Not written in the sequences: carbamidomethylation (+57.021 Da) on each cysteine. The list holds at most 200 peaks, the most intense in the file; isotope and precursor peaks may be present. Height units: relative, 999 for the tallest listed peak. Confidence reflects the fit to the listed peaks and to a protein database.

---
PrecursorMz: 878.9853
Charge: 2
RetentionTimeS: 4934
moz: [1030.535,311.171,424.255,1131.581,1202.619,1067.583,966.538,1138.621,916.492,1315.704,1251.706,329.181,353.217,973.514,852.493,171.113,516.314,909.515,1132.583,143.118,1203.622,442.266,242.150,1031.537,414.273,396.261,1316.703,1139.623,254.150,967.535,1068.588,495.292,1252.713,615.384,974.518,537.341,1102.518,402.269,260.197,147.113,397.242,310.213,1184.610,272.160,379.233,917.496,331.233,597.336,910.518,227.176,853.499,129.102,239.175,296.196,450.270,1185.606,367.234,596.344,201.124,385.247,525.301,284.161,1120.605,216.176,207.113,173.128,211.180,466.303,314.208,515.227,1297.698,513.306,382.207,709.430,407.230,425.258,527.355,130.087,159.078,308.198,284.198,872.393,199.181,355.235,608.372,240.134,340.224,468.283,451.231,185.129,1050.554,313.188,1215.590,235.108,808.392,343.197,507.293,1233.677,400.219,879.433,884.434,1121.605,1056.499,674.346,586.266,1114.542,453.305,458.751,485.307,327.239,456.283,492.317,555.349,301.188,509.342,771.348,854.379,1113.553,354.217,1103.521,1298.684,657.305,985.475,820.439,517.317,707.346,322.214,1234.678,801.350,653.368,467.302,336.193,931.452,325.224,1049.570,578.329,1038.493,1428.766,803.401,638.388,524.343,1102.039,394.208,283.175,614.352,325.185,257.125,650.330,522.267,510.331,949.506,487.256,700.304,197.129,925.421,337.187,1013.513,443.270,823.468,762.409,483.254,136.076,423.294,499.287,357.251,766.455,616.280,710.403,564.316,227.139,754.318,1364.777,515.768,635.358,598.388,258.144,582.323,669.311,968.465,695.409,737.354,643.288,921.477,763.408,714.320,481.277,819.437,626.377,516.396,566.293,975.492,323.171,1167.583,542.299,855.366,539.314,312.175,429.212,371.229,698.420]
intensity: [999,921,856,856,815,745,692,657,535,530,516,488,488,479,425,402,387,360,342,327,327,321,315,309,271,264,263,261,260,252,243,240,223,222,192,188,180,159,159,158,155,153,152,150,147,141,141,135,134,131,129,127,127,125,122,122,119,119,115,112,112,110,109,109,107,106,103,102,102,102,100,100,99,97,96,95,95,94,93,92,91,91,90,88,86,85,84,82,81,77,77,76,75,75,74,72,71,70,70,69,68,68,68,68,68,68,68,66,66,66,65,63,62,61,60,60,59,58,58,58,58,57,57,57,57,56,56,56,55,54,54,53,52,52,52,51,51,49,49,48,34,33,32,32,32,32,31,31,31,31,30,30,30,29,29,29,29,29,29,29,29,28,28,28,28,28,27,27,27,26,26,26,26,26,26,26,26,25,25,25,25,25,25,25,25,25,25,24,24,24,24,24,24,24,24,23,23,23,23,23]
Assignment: GIASILATGGPGM(+15.99)VNAALK
Chance of being right: 98%
Mods: oxidation on M13
Chemical formula: C76H133N21O24S
Calculated monoisotopic mass: 1755.9553 Da
Bonds covered: 16 of 18
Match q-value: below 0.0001
Neutral mass: 1755.956 Da
Fragment matches: y11 1030.535, b4-H2O 311.171, b5-H2O 424.255, y12 1131.581, y13 1202.619, y12-CH4SO 1067.583, y11-CH4SO 966.538, y13-CH4SO 1138.621, y9 916.492, y14 1315.704, y14-CH4SO 1251.706, b4 329.181, y10 973.514, y9-CH4SO 852.493, b2 171.113, y5 516.314, y10-CH4SO 909.515, y12+i 1132.583, a2 143.118, y13+i 1203.622, b5 442.266, b3 242.150, y11+i 1031.537, a5 414.273, y14+i 1316.703, y13-CH4SO+i 1139.623, int(IAS-H2O) 254.150, y11-CH4SO+i 967.535, y12-CH4SO+i 1068.588, y14-CH4SO+i 1252.713, y6 615.384, y10+i 974.518, b6-H2O 537.341, y4 402.269, y2 260.197, y1 147.113, y13-H2O 1184.610, int(IAS) 272.160, y9+i 917.496, y3 331.233, y10-CH4SO+i 910.518, int(IL) 227.176, y9-CH4SO+i 853.499, y1-H2O 129.102, y13-H2O+i 1185.606, int(SI) 201.124, y4-NH3 385.247, int(SI-CO) 173.128, y3-NH3 314.208, int(PGM(+15.99)VN) 515.227, y14-H2O 1297.698, b8-H2O 709.430, b5-H2O+i 425.258, a6 527.355, y1-NH3 130.087, int(AS) 159.078, int(IL-CO) 199.181, b7-H2O 608.372, int(IA) 185.129, int(LATG) 343.197, int(PGM(+15.99)VNA) 586.266, y9²⁺ 458.751, b6 555.349, a4 301.188, y14-NH3 1298.684, y5+i 517.317, int(NAA) 257.125, y10²⁺ 487.256, y11-NH3 1013.513, b5+i 443.270, b10-H2O 823.468, y5-NH3 499.287, y11²⁺ 515.768, y8 819.437, y12²⁺ 566.293, b4-H2O+i 312.175, y7-CH4SO 698.420

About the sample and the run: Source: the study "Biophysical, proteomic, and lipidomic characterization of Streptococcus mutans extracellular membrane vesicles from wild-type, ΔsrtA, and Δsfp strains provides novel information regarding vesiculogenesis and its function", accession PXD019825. In terms of species, the sample is from Streptococcus mutans serotype C. Conditions of this sample: material: cytoplasmic membrane; medium: Terleckyj defined medium; genotype: srtA deletion. Cleaved with trypsin. What were the spectra measured on? Q Exactive HF.